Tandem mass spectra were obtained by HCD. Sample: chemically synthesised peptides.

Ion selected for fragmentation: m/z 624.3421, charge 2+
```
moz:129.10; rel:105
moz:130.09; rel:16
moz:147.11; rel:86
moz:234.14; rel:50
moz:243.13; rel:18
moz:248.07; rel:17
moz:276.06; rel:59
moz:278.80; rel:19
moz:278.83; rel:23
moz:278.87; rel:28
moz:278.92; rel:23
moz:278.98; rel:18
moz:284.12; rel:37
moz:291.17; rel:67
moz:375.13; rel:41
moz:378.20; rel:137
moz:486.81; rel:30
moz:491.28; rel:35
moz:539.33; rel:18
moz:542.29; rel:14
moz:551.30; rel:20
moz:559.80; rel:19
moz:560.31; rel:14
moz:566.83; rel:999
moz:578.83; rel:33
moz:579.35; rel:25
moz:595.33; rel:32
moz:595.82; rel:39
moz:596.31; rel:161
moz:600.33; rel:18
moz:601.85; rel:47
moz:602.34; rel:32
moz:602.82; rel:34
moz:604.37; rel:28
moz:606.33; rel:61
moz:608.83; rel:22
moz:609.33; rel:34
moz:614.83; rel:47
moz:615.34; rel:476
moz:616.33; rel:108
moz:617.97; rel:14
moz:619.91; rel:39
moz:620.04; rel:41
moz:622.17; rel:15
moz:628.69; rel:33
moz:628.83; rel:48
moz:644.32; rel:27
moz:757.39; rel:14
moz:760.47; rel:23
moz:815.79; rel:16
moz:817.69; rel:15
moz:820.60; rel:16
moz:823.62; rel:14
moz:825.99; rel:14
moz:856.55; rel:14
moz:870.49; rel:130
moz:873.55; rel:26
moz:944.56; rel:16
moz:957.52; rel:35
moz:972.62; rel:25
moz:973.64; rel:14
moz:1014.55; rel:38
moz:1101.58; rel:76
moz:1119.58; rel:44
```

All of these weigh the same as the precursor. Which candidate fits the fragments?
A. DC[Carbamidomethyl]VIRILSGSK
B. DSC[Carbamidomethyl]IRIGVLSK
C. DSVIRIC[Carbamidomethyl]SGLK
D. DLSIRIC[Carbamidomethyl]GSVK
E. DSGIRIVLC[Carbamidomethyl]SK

A = DC[Carbamidomethyl]VIRILSGSK. Ion matches (b and y): 20 for A, 6 for B, 4 for C, 4 for D and 7 for E.

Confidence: 99%
Peaks accounted for:
y1-H2O: 129.10
y1-NH3: 130.09
y1: 147.11
y2: 234.14
a2: 248.07
b2: 276.06
y3: 291.17
b3: 375.13
y4: 378.20
y9²⁺: 486.81
y5: 491.28
b10-H2O²⁺: 542.29
b10²⁺: 551.30
y10²⁺: 566.83
y6: 604.37
prec-H2O²⁺: 615.34
a5: 616.33
b5: 644.32
b6: 757.39
y7: 760.47
b7: 870.49
y8: 873.55
b8: 957.52
y9: 972.62
b9: 1014.55
b10: 1101.58